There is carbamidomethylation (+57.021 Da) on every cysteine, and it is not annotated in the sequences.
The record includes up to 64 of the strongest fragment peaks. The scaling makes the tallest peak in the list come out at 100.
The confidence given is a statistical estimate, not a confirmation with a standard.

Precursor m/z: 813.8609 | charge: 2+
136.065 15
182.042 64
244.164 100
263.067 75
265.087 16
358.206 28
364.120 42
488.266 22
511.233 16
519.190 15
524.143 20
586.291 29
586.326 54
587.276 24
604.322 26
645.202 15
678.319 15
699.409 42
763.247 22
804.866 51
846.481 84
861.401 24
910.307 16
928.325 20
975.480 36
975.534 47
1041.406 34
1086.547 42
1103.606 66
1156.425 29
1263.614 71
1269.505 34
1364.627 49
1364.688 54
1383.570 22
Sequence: DM(ox)TCQEFIDLNPK (very high)
Calculated monoisotopic mass: 1625.7065 Da; Order not shown by the fragments: D1-M2, P12-K13
Fragment matches:
136.065 15 unassigned
182.042 64 unassigned
244.164 100 y2
263.067 75 b2
265.087 16 unassigned
358.206 28 y3
364.120 42 b3
488.266 22 y8^2
511.233 16 unassigned
519.190 15 TCQE internal
524.143 20 b4
586.291 29 unassigned
586.326 54 y5
587.276 24 unassigned
604.322 26 unassigned
645.202 15 unassigned
678.319 15 unassigned
699.409 42 y6
763.247 22 b6-H2O
804.866 51 prec-H2O^2
846.481 84 y7
861.401 24 unassigned
910.307 16 b7-H2O
928.325 20 b7
975.480 36 unassigned
975.534 47 y8
1041.406 34 b8
1086.547 42 y9-NH3
1103.606 66 unassigned
1156.425 29 b9
1263.614 71 y10
1269.505 34 b10
1364.627 49 y11
1364.688 54 unassigned
1383.570 22 b11

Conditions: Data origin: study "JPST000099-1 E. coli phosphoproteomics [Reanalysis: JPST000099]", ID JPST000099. The sample derives from Escherichia coli. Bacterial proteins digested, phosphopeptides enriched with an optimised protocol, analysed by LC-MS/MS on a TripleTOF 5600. Conditions of this sample: extract: phosphopeptide enrichment. Proteins were subjected to digestion with trypsin. Instrument = TripleTOF 5600.